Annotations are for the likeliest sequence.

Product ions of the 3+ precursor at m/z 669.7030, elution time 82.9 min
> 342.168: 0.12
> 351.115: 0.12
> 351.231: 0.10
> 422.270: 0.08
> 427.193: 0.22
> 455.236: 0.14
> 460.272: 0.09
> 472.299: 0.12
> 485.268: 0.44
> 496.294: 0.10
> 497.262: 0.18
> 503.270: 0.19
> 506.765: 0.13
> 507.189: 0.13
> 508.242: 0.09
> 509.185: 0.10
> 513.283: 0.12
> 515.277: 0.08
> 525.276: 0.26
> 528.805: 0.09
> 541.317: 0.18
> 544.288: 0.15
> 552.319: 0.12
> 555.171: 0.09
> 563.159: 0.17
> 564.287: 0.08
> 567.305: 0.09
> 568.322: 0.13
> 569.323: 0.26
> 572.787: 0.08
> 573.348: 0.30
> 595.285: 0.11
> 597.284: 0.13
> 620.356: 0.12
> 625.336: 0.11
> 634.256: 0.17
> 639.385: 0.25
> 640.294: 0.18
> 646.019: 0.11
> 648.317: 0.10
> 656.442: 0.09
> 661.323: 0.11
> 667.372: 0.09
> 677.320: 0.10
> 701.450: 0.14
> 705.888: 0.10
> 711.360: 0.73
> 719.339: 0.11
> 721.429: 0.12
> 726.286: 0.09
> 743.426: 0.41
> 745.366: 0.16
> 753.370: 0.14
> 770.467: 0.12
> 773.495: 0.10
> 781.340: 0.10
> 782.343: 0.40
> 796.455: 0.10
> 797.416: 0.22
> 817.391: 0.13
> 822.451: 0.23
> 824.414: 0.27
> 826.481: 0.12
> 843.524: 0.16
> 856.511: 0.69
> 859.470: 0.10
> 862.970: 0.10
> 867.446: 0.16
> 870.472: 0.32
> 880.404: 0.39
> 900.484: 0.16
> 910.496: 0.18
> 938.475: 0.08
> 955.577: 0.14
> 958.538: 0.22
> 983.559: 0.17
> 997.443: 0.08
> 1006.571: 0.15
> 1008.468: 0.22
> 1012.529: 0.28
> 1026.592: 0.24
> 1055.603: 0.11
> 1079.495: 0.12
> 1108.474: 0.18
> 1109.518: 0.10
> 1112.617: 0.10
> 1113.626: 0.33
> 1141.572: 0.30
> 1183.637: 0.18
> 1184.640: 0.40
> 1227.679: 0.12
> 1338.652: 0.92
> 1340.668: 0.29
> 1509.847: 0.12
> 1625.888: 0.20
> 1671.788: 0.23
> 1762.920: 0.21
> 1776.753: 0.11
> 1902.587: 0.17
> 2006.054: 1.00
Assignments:
y4 460.272
y6 +LK 701.450
y6^2 351.231
y8 +AA 843.524
y8^2 422.270
y9 +D 958.538
y10 +P 1055.603
y11 +G 1112.617
y12 +A 1183.637
y14^2 +NI 705.888
y15 +V 1509.847
b6 597.284
b8 +NI 824.414
y8-17 826.481
Top hit: APDVDVNIAGPDAALKVDVK
Confidence: highly likely
Close rivals: none close
Error: +9.3 ppm | Explained intensity: 10% | Cleavages seen: 9 of 19 | Protein: Neuroblast differentiation-associated protein AHNAK (AHNAK, Q09666)

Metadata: The sample under study is from Homo sapiens. Sample conditions: material: esophageal biopsy. The proteins had been digested by trypsin. What were the spectra measured on? timsTOF Pro 2.